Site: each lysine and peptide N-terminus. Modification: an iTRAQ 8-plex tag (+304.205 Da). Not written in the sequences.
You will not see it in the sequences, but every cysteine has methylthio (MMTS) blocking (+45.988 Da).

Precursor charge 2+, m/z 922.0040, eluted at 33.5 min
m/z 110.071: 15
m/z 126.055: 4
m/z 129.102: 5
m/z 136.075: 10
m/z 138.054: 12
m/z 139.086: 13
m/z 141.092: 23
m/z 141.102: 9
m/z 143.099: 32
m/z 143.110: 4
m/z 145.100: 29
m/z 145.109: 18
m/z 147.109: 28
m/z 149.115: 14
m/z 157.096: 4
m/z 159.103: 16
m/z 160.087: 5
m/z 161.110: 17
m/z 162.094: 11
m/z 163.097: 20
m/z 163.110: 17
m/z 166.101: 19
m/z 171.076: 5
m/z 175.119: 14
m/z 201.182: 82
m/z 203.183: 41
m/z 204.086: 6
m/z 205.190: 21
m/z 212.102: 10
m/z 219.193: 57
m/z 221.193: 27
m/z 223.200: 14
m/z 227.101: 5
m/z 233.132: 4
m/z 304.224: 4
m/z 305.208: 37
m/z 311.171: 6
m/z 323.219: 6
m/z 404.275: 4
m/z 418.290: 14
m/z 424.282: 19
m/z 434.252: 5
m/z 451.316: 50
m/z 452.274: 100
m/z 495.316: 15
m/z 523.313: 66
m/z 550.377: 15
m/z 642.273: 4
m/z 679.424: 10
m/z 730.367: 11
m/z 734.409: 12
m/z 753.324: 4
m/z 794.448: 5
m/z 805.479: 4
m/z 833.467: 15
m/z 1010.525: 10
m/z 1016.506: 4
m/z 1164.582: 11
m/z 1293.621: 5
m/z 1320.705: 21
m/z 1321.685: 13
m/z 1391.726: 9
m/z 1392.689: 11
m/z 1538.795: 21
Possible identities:
  FAPNVSEDEVK - 99%
PTMs: only the fixed ones; Formula: C68[13C]14H131N19[15N]2O26; Theoretical neutral mass: 1841.9985 Da; Explained intensity: 35%; Cleavages seen: 8 of 10; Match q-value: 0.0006; Observed mass: 1841.993 Da; Residues the ladder does not order: P3-N4, S6-E7
Peak assignments:
- b1, 452.274
- b2, 523.313
- y1, 451.316
- y9, 1320.705
- a1, 424.282
- a2, 495.316
- y2, 550.377
- b5, 833.467
- b4, 734.409
- b8, 1164.582
- b10, 1392.689
- y6, 1010.525
- y3, 679.424
- y10, 1391.726
- int(PNV), 311.171
- b9, 1293.621
- y4, 794.448
- a5, 805.479
- int(PNVSED), 642.273

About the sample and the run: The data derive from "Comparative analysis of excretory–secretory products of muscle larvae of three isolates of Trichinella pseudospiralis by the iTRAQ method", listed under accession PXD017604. Sample organism: Trichinella pseudospiralis. Proteolytic enzyme: trypsin. Source instrument: Q Exactive.